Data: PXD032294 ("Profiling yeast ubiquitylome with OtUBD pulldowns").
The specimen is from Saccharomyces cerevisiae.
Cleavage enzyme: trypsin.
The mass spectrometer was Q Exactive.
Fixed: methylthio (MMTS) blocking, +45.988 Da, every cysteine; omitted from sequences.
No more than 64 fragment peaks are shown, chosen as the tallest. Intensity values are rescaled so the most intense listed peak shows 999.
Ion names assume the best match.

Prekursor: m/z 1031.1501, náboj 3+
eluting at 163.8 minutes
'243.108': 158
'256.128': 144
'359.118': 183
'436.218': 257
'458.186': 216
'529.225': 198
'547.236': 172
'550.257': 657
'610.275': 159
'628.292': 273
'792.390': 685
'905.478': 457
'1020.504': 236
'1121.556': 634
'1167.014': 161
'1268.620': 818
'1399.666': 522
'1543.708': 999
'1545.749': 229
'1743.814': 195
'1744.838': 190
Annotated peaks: {"y4": 436.218, "y5 +N": 550.257, "y6 +K(gg)": 792.390, "y7 +I": 905.478, "y8 +D": 1020.504, "y9 +T": 1121.556, "y10 +F": 1268.620, "y11 +M": 1399.666, "y13 +GS": 1543.708, "y15 +SL": 1743.814, "y20++": 1167.014, "b6": 547.236, "b6-H2O": 529.225, "b7-H2O": 628.292, "int NQ": 243.108}
Matches: {"AVSDSSVINQMTDSLGSMFTDIK(gg)NSSSR": "low"}
Neutral mass: 3090.428 Da